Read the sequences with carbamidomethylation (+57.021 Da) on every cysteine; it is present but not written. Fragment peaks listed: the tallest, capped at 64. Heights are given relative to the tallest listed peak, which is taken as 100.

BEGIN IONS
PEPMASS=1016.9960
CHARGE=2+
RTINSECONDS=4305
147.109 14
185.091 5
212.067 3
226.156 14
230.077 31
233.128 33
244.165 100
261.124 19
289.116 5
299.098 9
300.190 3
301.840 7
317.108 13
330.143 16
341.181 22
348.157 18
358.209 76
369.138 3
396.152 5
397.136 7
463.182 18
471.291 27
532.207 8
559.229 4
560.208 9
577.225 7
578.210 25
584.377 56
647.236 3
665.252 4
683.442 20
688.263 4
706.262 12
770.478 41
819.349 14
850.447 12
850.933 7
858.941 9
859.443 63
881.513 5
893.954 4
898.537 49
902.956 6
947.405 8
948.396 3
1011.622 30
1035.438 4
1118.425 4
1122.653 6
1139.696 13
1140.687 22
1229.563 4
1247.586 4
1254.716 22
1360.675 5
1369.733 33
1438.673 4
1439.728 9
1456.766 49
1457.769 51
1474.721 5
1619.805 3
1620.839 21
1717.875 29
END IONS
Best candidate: DNSPYSDDQLQSVLLNPK
Probability correct: 99%
PTMs: none | Formula: C87H137N23O33 | Calculated monoisotopic mass: 2031.9749 Da | Precursor error: +1.2 ppm | Share of listed intensity explained: 74% | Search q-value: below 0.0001 | From protein: Fatty acid synthase subunit alpha (SMACR_00841, A0A8S8ZM27) | Species: Sordaria macrospora | Order taken from the database: D1-N2, P4-Y5, D8-Q9, P17-K18
Matched peaks:
  244.165 y2
  358.209 y3
  584.377 y5
  1457.769 y13 13C
  1456.766 y13
  898.537 y8
  770.478 y7
  1369.733 y12
  233.128 int. PY-CO
  230.077 b2
  1011.622 y9
  471.291 y4
  578.210 int. PYSDD
  1254.716 y11
  341.181 y3-NH3
  683.442 y6
  261.124 int. PY
  348.157 int. SPY
  463.182 int. PYSD
  330.143 int. SPY-H2O
  226.156 y2-H2O
  317.108 b3
  1439.728 y13-NH3
  299.098 b3-H2O
  858.941 y15++
  577.225 b5
  397.136 b4-NH3
  1122.653 y10-NH3
  881.513 y8-NH3
  396.152 b4-H2O
  289.116 a3
  185.091 int. SP
  893.954 y16-NH3++
  1118.425 b10-NH3
  300.190 int. SVL
  212.067 b2-H2O
  647.236 b6-NH3

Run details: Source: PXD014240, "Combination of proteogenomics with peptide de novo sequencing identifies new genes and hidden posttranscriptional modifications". Source organism: Sordaria macrospora. Digestion enzyme: trypsin.